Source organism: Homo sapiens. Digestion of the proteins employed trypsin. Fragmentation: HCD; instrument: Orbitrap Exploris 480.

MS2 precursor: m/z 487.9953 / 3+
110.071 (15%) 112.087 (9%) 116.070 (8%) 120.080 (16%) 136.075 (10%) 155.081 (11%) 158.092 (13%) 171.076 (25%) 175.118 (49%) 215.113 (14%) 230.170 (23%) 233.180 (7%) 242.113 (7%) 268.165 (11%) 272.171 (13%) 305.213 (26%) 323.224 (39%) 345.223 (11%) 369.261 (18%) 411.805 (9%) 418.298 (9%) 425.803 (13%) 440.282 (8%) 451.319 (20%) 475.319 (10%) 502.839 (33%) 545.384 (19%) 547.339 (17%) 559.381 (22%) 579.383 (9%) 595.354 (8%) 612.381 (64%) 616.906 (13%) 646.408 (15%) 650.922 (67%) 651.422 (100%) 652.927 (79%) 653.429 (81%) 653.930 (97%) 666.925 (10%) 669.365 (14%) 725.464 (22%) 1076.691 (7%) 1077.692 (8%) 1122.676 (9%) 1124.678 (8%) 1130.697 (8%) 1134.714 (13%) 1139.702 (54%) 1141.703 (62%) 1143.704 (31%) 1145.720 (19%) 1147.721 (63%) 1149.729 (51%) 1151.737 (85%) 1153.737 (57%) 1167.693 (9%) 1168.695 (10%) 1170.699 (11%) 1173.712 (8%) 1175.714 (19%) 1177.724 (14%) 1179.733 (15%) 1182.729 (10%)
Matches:
  (+304.21)-K(+304.21)LPGIIGR, probability 0.98
Elemental formula: C55[13C]14H122N14[15N]4O15 | Error: -3.2 ppm | Share of listed intensity explained: 18% | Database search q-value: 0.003 | Protein match: Histamine N-methyltransferase (HNMT, P50135) | Position in protein: 39-46 | Observed mass: 1460.964 Da | Residues the ladder does not order: P3-G4, I6-G7
Fragment annotation: 112.087 Imm-R-NH3; 158.092 y1-NH3; 175.118 y1; 215.113 y2-NH3; 305.213 whole tag; 345.223 y3; 369.261 b1²⁺; 425.803 b2²⁺; 502.839 b4²⁺; 559.381 b5²⁺; 595.354 y6-NH3; 612.381 y6; 725.464 y7